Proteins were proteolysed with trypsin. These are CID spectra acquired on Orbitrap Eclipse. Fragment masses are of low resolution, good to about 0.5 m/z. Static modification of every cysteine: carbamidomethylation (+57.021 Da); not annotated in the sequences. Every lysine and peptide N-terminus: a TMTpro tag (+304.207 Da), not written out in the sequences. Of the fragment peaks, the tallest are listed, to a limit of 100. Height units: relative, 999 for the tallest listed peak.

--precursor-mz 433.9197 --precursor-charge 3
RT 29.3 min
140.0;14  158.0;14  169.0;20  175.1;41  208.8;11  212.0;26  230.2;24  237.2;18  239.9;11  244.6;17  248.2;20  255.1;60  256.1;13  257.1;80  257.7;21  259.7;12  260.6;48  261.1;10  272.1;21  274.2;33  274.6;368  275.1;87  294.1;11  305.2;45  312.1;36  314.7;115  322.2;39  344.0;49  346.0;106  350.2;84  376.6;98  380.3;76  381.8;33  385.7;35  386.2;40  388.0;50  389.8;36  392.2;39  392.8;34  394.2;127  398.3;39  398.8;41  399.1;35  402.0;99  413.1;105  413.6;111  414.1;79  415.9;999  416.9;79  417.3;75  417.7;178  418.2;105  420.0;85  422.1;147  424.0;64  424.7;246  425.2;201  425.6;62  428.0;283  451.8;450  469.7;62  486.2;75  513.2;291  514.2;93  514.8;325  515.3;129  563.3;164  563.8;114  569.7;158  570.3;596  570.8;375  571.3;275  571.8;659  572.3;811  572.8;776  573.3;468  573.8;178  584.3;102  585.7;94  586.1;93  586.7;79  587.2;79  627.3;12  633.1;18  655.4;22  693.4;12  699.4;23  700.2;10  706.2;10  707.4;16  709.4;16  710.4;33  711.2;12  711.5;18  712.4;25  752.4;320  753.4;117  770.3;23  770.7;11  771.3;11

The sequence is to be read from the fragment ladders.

At charge 3+, a precursor m/z of 433.9197 gives a neutral mass of 1298.737 Da.

y ions: C-terminus first, starting mass water plus a proton (19.018):
y1 175.1: +156.1 = R
y2 272.1: +97.0 = P
y4 415.9: +143.8 = possibly G + S (order not shown)
y5 513.2: +97.3 = P
y6 584.3: +71.1 = A
y7 655.4: +71.1 = A
y8 752.4: +97.0 = P
From the final y ion to the whole peptide (MH+): 547.3 = possibly D + Q, or E + N, or G + W, or R + S, after taking off the terminal +304.21 (order not shown)

What the steps support is [547.3]PAAP[143.8]PR; they leave the rest open.

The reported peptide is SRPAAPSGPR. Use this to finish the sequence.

547.3: (+304.21)-SR, 547.340 by calculation
143.8: SG, 144.053 by calculation
Peptide mass: 1298.738 Da (calculated).

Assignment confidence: very high
Peak labels:
- 175.1: y1
- 257.1: y5++
- 272.1: y2
- 274.6: b2++
- 376.6: y8++
- 392.2: b1
- 394.2: b5++
- 415.9: y4
- 416.9: y4 13C
- 428.0: p-H2O+++
- 513.2: y5
- 514.2: y5 13C
- 514.8: b8++
- 563.3: b9++
- 584.3: y6
- 655.4: y7
- 752.4: y8
- 753.4: y8 13C